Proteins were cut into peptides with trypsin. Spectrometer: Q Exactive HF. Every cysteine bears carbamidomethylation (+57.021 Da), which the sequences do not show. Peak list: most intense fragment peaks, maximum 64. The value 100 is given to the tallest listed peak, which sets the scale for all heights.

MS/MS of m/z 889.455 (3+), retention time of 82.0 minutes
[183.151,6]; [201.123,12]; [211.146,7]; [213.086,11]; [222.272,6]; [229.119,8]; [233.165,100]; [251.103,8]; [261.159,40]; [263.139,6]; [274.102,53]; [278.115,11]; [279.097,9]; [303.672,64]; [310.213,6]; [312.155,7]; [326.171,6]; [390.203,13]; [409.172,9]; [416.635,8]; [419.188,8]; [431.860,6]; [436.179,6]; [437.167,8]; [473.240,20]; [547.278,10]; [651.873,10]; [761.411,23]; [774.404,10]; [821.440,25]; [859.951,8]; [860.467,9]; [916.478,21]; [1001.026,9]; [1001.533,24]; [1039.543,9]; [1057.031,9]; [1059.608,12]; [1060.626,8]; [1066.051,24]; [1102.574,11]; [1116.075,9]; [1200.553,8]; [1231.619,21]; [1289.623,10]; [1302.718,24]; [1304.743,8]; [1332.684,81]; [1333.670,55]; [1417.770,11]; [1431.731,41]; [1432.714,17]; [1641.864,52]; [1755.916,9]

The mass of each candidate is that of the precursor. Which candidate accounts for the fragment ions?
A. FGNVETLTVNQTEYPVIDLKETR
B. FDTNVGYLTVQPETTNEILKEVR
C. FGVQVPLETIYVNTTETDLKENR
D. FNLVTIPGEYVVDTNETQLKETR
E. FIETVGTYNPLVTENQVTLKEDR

E, i.e. FIETVGTYNPLVTENQVTLKEDR.

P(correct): 90%
Peaks accounted for:
233.165: a2
1332.684: y11
1641.864: y14
1431.731: y12
261.159: b2
821.440: y14++
1001.533: y17-H2O++
761.411: y6
1231.619: y10
473.240: b4-H2O
390.203: b3
201.123: TV internal
1102.574: y9
547.278: y4
1755.916: y15
860.467: y7
1116.075: b20-NH3++
419.188: y3
436.179: GTYN internal
310.213: PLV internal